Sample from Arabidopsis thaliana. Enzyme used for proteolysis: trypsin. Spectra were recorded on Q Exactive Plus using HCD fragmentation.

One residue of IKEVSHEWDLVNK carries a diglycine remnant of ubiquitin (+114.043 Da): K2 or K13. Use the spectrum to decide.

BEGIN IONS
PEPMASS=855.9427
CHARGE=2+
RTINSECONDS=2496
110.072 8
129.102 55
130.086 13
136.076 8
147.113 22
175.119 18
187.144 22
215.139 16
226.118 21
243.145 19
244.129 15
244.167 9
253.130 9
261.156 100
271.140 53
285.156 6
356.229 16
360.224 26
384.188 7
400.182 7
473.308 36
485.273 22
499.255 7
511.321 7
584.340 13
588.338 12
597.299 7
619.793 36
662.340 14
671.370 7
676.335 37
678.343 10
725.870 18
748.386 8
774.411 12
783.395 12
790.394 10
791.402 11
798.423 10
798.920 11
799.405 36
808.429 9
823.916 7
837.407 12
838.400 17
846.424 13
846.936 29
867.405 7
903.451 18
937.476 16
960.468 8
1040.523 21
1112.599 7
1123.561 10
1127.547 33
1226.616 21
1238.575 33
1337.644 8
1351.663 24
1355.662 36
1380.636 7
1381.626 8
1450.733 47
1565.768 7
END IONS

ion(s): y4+ at 473.308, b9++ at 619.793 and b10++ at 676.335 | fits: K2 | does not fit: K13. The modification is on K2: IK(+114.04)EVSHEWDLVNK.

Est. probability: 0.99
Peaks accounted for:
mz,ion
261.156,y2+
129.102,y1-H2O+
1450.733,b11+
676.335,b10++
619.793,b9++
799.405,y12++
473.308,y4+
1355.662,y11+
1127.547,y9+
1238.575,b9+
846.936,p-H2O++
360.224,y3+
1351.663,b10+
485.273,b3+
147.113,y1+
1226.616,y10+
1040.523,y8+
243.145,y2-H2O+
725.870,b11++
903.451,y7+
937.476,b7+
356.229,b2+
244.129,y2-NH3+
584.340,b4+
130.086,y1-NH3+
588.338,y5+
774.411,y6+
791.402,b6-NH3+
790.394,y12-H2O++
1123.561,b8+
808.429,b6+
110.072,imm(H)
1337.644,y11-H2O+
671.370,b5+